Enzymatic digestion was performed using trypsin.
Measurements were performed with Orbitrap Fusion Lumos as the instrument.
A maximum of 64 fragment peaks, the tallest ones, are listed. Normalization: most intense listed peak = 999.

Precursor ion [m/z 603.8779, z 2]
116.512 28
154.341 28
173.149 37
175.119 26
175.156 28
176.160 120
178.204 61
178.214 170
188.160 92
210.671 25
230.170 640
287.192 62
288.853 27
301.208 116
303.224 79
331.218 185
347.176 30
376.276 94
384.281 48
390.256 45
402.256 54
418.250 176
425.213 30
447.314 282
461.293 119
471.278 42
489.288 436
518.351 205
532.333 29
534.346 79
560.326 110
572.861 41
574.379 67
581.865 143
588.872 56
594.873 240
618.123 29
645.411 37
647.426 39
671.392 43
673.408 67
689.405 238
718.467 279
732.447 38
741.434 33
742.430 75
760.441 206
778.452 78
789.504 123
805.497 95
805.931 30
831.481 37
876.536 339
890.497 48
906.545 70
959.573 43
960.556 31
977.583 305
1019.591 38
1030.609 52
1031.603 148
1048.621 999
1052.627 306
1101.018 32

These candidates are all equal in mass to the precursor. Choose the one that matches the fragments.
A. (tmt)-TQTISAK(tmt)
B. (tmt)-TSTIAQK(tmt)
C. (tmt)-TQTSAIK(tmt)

Final answer: A, (tmt)-TQTISAK(tmt). Per candidate, the matched b and y ions number 10 for A, 6 for B and 6 for C.

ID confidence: 0.90
Labelled peaks:
376.28,y1 +K(tmt)
447.31,y2 +A
534.35,y3 +S
647.43,y4 +I
876.54,y6 +QT
331.22,b1 +(tmt)-T
560.33,b3 +QT
673.41,b4 +I
760.44,b5 +S
831.48,b6 +A
742.43,b5-H2O
303.22,a1
532.33,a3
645.41,a4
732.45,a5
594.87,prec-H2O++
230.17,intact tag